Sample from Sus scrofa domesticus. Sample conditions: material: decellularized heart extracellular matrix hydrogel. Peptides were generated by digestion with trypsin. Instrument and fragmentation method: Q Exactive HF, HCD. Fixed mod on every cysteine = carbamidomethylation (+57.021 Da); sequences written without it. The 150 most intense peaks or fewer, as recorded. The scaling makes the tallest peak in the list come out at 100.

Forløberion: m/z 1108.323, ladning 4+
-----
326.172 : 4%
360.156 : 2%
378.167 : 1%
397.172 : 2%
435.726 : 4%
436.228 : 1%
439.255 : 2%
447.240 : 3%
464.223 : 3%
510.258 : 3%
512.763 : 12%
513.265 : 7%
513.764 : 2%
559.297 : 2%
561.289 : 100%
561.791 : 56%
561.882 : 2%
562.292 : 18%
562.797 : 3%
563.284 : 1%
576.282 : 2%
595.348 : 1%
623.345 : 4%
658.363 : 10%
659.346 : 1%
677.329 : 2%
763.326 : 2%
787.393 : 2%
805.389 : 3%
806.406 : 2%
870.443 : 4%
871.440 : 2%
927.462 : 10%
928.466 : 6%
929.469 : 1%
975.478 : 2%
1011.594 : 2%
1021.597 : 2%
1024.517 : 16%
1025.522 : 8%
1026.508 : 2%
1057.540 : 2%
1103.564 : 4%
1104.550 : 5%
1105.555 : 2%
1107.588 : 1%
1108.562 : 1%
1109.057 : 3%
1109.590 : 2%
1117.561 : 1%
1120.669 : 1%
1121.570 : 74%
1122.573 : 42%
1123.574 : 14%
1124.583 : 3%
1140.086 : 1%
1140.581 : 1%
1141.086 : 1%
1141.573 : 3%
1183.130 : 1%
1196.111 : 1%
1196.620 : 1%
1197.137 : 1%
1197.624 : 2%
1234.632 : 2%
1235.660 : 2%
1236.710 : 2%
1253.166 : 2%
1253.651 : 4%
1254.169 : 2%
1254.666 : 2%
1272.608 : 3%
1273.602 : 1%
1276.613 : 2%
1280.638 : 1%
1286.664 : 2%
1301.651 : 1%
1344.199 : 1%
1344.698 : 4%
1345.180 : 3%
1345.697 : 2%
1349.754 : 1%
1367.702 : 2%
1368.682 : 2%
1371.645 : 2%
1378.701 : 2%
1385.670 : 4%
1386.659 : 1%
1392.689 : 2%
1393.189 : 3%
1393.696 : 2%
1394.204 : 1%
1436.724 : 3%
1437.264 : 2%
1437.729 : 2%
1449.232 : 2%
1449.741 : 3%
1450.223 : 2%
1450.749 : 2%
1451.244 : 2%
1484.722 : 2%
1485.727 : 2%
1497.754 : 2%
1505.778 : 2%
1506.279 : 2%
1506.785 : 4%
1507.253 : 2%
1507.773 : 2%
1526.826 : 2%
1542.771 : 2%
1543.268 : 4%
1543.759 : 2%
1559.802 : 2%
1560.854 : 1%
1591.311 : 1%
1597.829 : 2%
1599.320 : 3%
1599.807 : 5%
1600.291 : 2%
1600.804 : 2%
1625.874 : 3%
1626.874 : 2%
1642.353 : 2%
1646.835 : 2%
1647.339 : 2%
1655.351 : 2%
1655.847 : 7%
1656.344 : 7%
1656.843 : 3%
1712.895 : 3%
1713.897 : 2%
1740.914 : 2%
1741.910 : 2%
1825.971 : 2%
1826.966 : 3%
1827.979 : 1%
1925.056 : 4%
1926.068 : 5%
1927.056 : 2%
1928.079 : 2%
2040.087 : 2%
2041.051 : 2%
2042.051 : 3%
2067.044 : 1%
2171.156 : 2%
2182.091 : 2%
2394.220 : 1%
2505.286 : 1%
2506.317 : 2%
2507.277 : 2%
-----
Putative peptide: WIFETQPLDAIREILVDEKDFQPSPDLIPPGPDVQQQR
Reliability: 99%
Mods: none
Elemental formula: C201H309N51O62
Theoretical neutral mass: 4429.2594 Da
Cleavages seen: 18 of 37
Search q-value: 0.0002
Fragment ions: 561.289 [y10++] | 1121.570 [y10] | 561.791 [y10++ 13C] | 1122.573 [y10 13C] | 562.292 [y10++ 13C2] | 1024.517 [y9] | 1123.574 [y10 13C2] | 512.763 [y9++] | 927.462 [y8] | 658.363 [y5] | 1025.522 [y9 13C] | 1656.344 [b28++ 13C2] | 1655.847 [b28++ 13C] | 513.265 [y9++ 13C] | 928.466 [y8 13C] | 1926.068 [b16 13C] | 1104.550 [y10-NH3] | 870.443 [y7] | 1925.056 [b16] | 326.172 [internal PLD] | 1103.564 [y10-H2O] | 1344.698 [b22++ 13C] | 435.726 [y7++] | 562.797 [y10++ 13C3] | 1656.843 [b28++ 13C3] | 805.389 [b6] | 1124.583 [y10 13C3] | 510.258 [internal PSPDL] | 1826.966 [b15 13C] | 1712.895 [b14] | 447.240 [b3] | 513.764 [y9++ 13C2] | 1559.802 [y14] | 559.297 [y4] | 1542.771 [y14-NH3] | 871.440 [y7 13C] | 1927.056 [b16 13C2] | 1655.351 [b28++] | 1642.353 [y29-NH3++] | 397.172 [internal PSPD] | 576.282 [b4] | 1646.835 [y15] | 1234.632 [y11] | 1105.555 [y10-NH3 13C] | 2040.087 [b17] | 1825.971 [b15] | 1197.624 [b20-H2O++] | 1713.897 [b14 13C] | 439.255 [internal PDLI] | 360.156 [internal FET-H2O] | 677.329 [b5] | 563.284 [internal PPGPDV] | 1344.199 [b22++] | 1196.620 [y21++ 13C] | 1196.111 [y21++] | 436.228 [y7++ 13C] | 929.469 [y8 13C2] | 2394.220 [b20-H2O] | 1827.979 [b15 13C2] | 378.167 [internal FET]